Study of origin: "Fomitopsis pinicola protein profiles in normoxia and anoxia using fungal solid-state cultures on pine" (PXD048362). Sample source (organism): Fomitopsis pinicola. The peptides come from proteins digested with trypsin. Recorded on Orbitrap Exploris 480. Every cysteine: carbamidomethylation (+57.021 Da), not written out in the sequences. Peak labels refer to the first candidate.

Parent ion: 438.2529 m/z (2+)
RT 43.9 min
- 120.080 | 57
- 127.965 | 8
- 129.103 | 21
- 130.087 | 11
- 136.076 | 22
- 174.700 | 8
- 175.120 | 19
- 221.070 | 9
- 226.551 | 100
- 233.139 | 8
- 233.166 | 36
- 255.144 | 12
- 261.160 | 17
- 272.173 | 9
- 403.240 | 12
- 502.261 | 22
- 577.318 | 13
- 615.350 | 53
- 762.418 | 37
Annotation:
- y1, 175.120
- y2, 272.173
- y4, 502.261
- y5, 615.350
- y6, 762.418
- b2, 261.160
- y2-NH3, 255.144
- a2, 233.166
- imm F, 120.080
Sequence: IFLETPR
Confidence: firm, 99%
Monoisotopic mass: 874.4913 Da
Error: -0.0 ppm
Bond coverage: 5 of 6
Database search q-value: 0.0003